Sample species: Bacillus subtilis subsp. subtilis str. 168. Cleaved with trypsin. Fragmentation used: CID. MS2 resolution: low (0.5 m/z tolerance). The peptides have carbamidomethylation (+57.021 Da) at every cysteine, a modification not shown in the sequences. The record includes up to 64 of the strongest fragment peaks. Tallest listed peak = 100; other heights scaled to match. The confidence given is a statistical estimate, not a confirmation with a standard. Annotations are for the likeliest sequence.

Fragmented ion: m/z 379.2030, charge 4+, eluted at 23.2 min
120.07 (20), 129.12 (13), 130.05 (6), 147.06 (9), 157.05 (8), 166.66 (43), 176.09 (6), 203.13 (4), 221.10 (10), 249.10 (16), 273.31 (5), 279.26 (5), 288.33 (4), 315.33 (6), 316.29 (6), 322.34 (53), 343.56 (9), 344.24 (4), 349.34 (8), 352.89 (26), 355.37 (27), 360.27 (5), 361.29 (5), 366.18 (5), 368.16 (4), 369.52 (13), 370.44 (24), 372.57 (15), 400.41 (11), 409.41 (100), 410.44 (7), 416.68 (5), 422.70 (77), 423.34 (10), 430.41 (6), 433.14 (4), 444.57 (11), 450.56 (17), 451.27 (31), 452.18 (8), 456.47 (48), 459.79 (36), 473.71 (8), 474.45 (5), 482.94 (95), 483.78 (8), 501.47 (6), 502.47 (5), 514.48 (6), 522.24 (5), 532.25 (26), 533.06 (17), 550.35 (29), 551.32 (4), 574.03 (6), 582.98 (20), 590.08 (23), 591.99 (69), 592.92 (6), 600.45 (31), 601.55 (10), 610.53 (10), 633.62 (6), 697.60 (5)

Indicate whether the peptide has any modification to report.
No, none.

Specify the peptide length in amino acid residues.
13 amino acid residues.

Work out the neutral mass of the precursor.
Subtract 1.00728 from the m/z and multiply the result by 4: 1512.783 Da.

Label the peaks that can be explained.
147.06 (y(1)), 166.66 (y(3)^2+), 352.89 (y(6)^2+), 409.41 (y(7)^2+), 482.94 (y(8)^2+), 322.34 (y(8)^3+), 590.08 (y(10)^2+), 633.62 (y(11)^2+), 422.70 (y(11)^3+), 456.47 (y(12)^3+), 249.10 (b(2)), 451.27 (b(4)), 550.35 (b(5)), 349.34 (b(6)^2+), 591.99 (b(10)^2+), 400.41 (y(7)-H2O^2+), 582.98 (b(10)-H2O^2+), 221.10 (a(2)), 532.25 (b(5)-H2O or y(9)^2+), 120.07 (imm. F), 452.18 (b(4) isotope), 551.32 (b(5) isotope)

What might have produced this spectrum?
{"FTSDVFLEKDGKK": "99%"}

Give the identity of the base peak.
That peak, m/z 409.41, is y(7)^2+: the last 7 residues (LEKDGKK), charge 2+.